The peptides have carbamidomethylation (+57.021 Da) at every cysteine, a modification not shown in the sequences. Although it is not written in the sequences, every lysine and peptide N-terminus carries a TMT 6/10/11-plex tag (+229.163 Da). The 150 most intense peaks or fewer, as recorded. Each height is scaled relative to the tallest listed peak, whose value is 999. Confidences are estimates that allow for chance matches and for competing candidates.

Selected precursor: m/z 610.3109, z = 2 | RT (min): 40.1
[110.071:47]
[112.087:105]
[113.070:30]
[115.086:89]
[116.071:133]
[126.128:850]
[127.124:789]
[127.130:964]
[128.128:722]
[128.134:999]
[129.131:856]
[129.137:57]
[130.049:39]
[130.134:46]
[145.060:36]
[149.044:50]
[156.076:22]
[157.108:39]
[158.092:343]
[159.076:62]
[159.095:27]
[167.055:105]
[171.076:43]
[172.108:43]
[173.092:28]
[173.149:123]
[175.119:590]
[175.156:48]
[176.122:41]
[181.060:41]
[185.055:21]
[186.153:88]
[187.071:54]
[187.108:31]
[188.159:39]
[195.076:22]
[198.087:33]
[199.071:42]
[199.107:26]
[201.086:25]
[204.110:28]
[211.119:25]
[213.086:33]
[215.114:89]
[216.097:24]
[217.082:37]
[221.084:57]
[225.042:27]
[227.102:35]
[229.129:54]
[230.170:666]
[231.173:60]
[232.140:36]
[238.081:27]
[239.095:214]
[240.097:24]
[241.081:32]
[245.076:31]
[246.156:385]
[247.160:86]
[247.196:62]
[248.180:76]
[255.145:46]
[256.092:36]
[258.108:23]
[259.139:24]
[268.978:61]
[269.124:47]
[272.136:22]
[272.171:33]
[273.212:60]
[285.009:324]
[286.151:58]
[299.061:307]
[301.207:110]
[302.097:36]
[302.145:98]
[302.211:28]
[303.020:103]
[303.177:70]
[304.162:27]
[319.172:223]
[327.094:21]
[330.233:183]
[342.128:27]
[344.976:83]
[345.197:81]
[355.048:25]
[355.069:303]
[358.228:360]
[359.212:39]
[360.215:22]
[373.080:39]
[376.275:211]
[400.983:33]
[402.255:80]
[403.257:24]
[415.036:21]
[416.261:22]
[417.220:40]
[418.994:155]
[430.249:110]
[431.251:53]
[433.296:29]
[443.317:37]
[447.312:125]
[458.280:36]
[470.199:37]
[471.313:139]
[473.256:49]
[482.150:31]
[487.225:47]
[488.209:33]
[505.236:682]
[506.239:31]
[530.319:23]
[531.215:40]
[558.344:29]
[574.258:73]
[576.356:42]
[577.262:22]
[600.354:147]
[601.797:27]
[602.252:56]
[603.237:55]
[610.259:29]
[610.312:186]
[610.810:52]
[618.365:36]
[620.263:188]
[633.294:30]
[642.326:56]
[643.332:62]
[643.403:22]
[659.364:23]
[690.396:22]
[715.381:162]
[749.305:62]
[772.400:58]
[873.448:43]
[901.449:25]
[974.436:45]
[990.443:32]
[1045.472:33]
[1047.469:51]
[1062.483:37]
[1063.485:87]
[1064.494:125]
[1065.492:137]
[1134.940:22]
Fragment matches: y1 175.119 | y2 232.140 | y3 319.172 | y5 505.236 | y6 620.263 | y7 749.305 | b1 358.228 | b2 471.313 | b3 600.354 | b4 715.381 | b5 772.400 | b6 901.449 | y1-H2O 157.108 | y1-NH3 158.092 | y2-NH3 215.114 | y3-NH3 302.145 | y4-NH3++ 216.097 | y5-H2O 487.225 | y5-NH3 488.209 | y6-H2O 602.252 | y6-NH3 603.237 | a1 330.233 | a2 443.317 | a6 873.448 | precursor-NH3++ 601.797 | precursor++ 610.312 | internal EN[Deamidated]G 302.097 | immonium R-NH3 112.087 | whole tag 230.170 | reporter 126.128 | reporter 127.124 | reporter 127.130 | reporter 128.128 | reporter 128.134 | reporter 129.131 | reporter 129.137 | reporter 130.134 | y1-NH3 M+1 159.095 | y1 M+1 176.122 | whole tag M+1 231.173 | y5 M+1 506.239 | precursor++ M+1 610.810
Peptide call: QIEN[Deamidated]GESGR
Posterior probability: 99%
Calculated mass: 1218.6043 Da | Cleavages seen: 8 of 8 | Organism: Homo sapiens | Neutral mass: 1218.607 Da | Order not shown by the fragments: none

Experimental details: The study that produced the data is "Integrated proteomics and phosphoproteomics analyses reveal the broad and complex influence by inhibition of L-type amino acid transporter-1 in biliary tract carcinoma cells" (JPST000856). The sample is from Homo sapiens. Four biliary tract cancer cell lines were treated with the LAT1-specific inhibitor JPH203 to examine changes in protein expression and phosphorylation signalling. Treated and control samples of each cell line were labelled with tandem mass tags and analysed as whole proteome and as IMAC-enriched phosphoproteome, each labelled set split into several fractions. Experimental condition: strain: KKU-055; material: biliary tract cancer cells; extract: whole proteome. The proteins underwent trypsin digestion. Spectra were acquired on Q Exactive.